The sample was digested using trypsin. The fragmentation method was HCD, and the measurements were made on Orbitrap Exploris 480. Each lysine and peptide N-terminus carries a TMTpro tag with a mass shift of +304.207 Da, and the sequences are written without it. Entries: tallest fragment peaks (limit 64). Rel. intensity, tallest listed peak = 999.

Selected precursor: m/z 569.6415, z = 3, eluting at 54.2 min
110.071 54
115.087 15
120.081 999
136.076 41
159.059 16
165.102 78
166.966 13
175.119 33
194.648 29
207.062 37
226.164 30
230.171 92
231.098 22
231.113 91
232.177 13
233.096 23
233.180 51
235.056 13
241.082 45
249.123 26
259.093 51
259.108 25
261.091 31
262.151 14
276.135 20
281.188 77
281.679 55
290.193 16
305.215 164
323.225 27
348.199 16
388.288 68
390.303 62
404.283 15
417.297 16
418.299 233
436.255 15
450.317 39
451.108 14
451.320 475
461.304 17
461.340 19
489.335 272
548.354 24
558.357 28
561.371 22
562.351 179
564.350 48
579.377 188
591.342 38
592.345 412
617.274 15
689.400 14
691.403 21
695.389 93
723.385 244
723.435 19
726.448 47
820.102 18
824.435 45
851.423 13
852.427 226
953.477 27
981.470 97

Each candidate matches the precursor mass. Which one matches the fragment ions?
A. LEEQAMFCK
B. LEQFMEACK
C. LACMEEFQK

C - LACMEEFQK. Matched b and y ion counts: 3 for A, 3 for B and 11 for C.

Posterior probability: 99%
Explained peaks: 120.081 (immonium F), 207.062 (int(CM-CO)), 226.164 (y1++), 231.098 (int(EE-CO)), 233.096 (int(ME-CO)), 235.056 (int(CM)), 241.082 (int(EE-H2O)), 259.093 (int(EE)), 261.091 (int(ME)), 276.135 (int(FQ)), 281.679 (y2-NH3++), 290.193 (y2++), 305.215 (tag ion), 390.303 (a1), 418.299 (b1), 451.320 (y1), 461.340 (a2), 489.335 (b2), 561.371 (y2-H2O), 562.351 (y2-NH3), 564.350 (a3), 579.377 (y2), 592.345 (b3), 695.389 (a4), 723.385 (b4), 726.448 (y3), 824.435 (a5), 852.427 (b5), 953.477 (a6), 981.470 (b6)